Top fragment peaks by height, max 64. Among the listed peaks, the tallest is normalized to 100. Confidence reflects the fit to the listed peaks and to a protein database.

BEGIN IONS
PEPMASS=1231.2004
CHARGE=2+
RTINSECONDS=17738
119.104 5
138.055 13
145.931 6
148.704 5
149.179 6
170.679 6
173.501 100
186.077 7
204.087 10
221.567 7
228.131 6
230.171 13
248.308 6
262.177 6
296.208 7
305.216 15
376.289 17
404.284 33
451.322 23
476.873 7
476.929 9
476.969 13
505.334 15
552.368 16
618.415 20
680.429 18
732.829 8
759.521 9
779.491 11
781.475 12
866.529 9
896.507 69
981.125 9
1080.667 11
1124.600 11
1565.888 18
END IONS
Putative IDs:
  [TMTpro]-VTLYDPMSGILTSVQTK[TMTpro], probability 99%
Modified residues: a TMTpro tag on the N-terminus and a TMTpro tag on K17
Elemental formula: C98[13C]14H187N21[15N]4O33S
Monoisotopic mass: 2460.3795 Da
Explained intensity: 53%
Cleavages seen: 12 of 16
Taxon: Mus musculus
Observed mass: 2460.386 Da
Residues the ladder does not order: P6-M7, S8-I10, L11-T12
Marked peaks:
- y1, 451.32
- y2, 552.37
- y3, 680.43
- y4, 779.49
- y5, 866.53
- y7, 1080.67
- y12, 1565.89
- b1, 404.28
- b2, 505.33
- b3, 618.42
- b4, 781.48
- b5, 896.51
- b7, 1124.60
- a1, 376.29
- whole tag, 305.22

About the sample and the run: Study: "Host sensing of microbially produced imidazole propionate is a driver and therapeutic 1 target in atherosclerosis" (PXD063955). The sample derives from Mus musculus. Enzyme used for proteolysis: trypsin. The instrument was Orbitrap Fusion, and the fragmentation method was HCD.